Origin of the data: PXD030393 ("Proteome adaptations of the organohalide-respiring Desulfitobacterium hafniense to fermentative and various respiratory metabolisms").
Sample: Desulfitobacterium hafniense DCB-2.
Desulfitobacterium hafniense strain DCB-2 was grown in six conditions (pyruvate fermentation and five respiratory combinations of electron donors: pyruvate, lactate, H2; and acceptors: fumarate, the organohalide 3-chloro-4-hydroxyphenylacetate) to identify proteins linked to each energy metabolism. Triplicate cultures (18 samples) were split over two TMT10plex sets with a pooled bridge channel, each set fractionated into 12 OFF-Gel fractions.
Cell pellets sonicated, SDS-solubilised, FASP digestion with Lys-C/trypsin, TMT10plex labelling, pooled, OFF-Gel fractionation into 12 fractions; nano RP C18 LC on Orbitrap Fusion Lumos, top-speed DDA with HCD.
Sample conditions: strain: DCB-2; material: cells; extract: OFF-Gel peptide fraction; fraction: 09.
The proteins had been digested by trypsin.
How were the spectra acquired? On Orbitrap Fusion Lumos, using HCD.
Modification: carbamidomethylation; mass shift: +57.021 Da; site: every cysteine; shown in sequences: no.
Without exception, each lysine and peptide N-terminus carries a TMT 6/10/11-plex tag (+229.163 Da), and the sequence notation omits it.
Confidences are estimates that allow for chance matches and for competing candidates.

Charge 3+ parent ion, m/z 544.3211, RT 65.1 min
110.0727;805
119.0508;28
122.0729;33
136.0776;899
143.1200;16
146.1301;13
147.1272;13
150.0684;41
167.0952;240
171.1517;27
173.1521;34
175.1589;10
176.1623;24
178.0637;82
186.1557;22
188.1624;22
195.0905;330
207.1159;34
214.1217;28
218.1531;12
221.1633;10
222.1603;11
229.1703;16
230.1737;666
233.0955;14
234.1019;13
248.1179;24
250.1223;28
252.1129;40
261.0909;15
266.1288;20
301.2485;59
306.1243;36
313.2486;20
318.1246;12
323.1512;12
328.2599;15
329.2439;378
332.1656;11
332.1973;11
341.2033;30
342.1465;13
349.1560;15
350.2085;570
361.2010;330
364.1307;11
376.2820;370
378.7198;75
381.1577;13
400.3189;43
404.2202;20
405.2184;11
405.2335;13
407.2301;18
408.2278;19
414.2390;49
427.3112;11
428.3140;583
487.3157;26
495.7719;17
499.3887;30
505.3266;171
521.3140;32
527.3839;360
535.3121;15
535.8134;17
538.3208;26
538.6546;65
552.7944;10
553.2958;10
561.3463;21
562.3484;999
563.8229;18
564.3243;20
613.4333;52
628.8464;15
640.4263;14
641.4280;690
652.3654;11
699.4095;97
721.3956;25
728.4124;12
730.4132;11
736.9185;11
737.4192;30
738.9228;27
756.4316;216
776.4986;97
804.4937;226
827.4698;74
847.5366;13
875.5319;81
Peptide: VVVNYAGHGEK
Estimated confidence: 99%
Lower-ranked matches: nothing close
Modifications: only the fixed ones
Elemental formula: C68[13C]8H121N17[15N]2O20
Monoisotopic mass: 1629.9244 Da
Mass error: +10.4 ppm
Share of listed intensity explained: 86%
Cleavages seen: 10 of 10
Organism: Desulfitobacterium hafniense
Residues the ladder does not order: none
Fragment assignments: 110.0727 [imm H] | 136.0776 [imm Y] | 167.0952 [int(GH-CO)] | 195.0905 [int(GH)] | 214.1217 [int(VN)] | 230.1737 [cleaved tag] | 252.1129 [int(GHG)] | 266.1288 [int(AGH)] | 301.2485 [a1] | 323.1512 [int(AGHG)] | 329.2439 [b1] | 341.2033 [y4-H2O++] | 349.1560 [int(NYA)] | 350.2085 [y4++] | 376.2820 [y1] | 378.7198 [y5++] | 381.1577 [int(GHGE)] | 400.3189 [a2] | 405.2335 [y6-H2O++] | 414.2390 [y6++] | 428.3140 [b2] | 487.3157 [y2-H2O] | 495.7719 [y7++] | 499.3887 [a3] | 505.3266 [y2] | 527.3839 [b3] | 535.3121 [b8++] | 535.8134 [b8++ 13C] | 538.3208 [precursor-H2O+++] | 552.7944 [y8++] | 553.2958 [y8++ 13C] | 562.3484 [y3] | 563.8229 [b9++] | 564.3243 [b9++ 13C] | 613.4333 [a4] | 641.4280 [b4] | 699.4095 [y4] | 756.4316 [y5] | 776.4986 [a5] | 804.4937 [b5] | 827.4698 [y6] | 847.5366 [a6] | 875.5319 [b6]